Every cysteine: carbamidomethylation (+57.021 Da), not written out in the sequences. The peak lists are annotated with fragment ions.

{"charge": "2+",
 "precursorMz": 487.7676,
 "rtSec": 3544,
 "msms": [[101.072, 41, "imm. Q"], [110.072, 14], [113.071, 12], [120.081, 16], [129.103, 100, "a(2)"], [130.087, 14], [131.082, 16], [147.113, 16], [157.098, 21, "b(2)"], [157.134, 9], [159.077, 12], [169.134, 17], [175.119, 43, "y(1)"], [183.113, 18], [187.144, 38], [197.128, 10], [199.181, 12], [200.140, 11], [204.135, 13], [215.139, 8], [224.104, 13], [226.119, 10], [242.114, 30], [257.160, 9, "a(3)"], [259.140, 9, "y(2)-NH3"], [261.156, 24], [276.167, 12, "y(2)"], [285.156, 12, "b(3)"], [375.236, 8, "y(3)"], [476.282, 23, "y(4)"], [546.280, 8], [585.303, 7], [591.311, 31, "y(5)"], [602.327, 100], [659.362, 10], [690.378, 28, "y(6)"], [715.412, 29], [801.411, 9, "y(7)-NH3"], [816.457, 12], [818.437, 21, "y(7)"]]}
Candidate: GVQVDTVTR
How sure: 0.99
PTMs: none
Calculated mass: 973.5193 Da
Error: +1.4 ppm
Backbone bonds with an ion: 7 of 8
Protein: Flagellar hook-associated protein 1 (flgK, A0ABR4REF5)
Residues: 56-64

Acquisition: The sample is from Bordetella bronchiseptica. Digestion of the proteins employed trypsin. The measurements were made on Q Exactive.